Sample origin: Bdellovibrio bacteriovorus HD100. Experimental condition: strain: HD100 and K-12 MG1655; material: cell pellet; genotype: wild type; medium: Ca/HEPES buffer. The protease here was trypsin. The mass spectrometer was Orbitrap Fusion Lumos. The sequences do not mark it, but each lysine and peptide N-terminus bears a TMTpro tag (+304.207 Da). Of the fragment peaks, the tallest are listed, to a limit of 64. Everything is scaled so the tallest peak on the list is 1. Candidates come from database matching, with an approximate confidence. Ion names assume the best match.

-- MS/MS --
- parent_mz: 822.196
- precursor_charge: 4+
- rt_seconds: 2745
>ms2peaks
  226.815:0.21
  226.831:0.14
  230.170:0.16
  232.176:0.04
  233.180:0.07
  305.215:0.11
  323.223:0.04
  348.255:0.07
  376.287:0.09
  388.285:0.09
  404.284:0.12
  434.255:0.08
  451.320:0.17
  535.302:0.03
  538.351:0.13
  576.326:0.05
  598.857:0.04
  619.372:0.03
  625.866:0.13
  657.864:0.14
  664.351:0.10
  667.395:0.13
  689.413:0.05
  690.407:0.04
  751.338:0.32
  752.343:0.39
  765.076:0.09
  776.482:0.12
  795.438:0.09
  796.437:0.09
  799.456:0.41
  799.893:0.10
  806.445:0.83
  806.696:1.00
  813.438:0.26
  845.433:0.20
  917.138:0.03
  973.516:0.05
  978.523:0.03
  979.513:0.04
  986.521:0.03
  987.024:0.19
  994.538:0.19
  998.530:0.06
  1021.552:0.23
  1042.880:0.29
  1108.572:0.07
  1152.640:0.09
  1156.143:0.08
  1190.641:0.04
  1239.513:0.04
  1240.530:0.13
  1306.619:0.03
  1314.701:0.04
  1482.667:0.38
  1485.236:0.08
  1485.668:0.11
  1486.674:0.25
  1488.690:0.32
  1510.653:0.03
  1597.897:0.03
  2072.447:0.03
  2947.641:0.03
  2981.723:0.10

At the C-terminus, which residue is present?
The residue is lysine (K).

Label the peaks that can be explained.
{"y1": 451.320, "y2": 538.351, "y3": 667.395, "y4": 796.437, "y6": 994.538, "y7": 1108.572, "y9": 1597.897, "y9++": 799.456, "y12++": 986.521, "b1": 434.255, "b2": 535.302, "b3": 664.351, "b6": 1314.701, "b6++": 657.864, "whole tag": 305.215}

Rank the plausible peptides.
ETEAM[+15.9949]KPYNGKNPTEESK 0.99

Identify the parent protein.
Uncharacterized protein (Bd0120, Q6MRG5), residues 36 to 53.

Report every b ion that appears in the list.
b1, b2, b3 and b6.